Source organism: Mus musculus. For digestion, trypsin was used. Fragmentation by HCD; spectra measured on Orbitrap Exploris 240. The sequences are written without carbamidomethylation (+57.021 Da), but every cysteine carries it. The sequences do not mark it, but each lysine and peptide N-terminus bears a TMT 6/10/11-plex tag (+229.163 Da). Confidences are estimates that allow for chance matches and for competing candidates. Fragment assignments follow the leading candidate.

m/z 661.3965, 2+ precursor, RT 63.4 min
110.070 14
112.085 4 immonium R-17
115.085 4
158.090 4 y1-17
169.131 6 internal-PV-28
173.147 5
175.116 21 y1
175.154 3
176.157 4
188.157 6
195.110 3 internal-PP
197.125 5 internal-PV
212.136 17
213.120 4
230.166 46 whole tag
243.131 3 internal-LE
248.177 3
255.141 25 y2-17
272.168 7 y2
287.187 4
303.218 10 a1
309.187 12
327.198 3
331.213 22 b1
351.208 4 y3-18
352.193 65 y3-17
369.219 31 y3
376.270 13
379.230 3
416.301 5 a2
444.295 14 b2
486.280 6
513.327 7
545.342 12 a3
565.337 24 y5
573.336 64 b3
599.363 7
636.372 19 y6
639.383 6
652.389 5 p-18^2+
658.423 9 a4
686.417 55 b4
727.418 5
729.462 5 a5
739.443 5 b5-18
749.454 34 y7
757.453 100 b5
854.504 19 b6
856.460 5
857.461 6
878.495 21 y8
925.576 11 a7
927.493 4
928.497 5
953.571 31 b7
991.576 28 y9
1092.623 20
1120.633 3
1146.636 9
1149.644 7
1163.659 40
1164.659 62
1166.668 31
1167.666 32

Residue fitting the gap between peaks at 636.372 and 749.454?
A residue mass of 113.084, that of leucine or isoleucine (L/I), matches the observed gap of 113.082.

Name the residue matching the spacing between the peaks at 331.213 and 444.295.
The spacing comes out at 113.082. That corresponds to leucine or isoleucine (L/I), residue mass 113.084.

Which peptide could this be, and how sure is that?
TLELAPVPPR (very strong, 99%)